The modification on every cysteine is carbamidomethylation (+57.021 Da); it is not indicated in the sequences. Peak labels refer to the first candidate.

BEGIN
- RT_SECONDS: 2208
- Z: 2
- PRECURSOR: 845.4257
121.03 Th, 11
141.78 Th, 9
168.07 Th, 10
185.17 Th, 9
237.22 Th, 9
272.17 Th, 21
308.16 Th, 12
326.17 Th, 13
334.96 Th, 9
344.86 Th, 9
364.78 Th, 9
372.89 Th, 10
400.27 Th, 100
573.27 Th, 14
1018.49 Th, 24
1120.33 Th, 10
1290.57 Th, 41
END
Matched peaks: 326.17 b3-18 | 400.27 y3 | 1018.49 y8 | 1290.57 b11
Assignment: ETLAEKPNEYDPRK
How sure: tentative

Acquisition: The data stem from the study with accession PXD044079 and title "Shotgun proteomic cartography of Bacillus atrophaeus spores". Species of origin: Bacillus atrophaeus ATCC 9372. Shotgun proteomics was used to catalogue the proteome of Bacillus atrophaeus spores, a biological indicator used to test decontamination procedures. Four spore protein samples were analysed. Experimental condition: strain: ATCC 9372; material: spores; extract: SDS-PAGE single band, trypsin digest. Peptides were produced with trypsin as the protease. Tandem mass spectra were obtained on Q Exactive HF.